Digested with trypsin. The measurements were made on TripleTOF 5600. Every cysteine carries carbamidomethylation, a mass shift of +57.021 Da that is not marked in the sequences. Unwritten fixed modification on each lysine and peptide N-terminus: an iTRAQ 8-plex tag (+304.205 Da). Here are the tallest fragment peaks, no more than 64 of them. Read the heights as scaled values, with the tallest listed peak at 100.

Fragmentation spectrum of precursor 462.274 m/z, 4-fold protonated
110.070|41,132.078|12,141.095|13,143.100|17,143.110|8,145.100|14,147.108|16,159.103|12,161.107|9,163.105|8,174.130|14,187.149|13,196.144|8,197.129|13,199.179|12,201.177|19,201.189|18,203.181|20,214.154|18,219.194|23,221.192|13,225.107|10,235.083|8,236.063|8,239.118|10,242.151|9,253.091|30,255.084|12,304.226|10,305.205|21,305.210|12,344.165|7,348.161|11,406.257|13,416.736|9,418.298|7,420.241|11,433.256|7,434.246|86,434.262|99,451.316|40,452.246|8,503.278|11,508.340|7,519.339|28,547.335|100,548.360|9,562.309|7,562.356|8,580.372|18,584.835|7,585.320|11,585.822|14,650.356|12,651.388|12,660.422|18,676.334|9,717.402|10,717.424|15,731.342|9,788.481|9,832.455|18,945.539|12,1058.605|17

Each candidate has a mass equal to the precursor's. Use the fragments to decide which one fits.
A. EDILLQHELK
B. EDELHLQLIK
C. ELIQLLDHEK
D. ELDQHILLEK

C. b and y ions with a match: 2 for A, 3 for B, 10 for C and 4 for D.

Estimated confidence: secure
Peak identities: y1+ at 451.316 | y2+ at 580.372 | y3+ at 717.424 | y4+ at 832.455 | y5+ at 945.539 | y6+ at 1058.605 | b1+ at 434.262 | b2+ at 547.335 | b3+ at 660.422 | b4+ at 788.481 | y2-H2O+ at 562.356 | y7-H2O++ at 584.835 | y7-NH3++ at 585.320 | a1+ at 406.257 | a2+ at 519.339 | internal IQ-CO at 214.154 | internal IQ at 242.151 | imm. H at 110.070 | y7-NH3++ M+1 at 585.822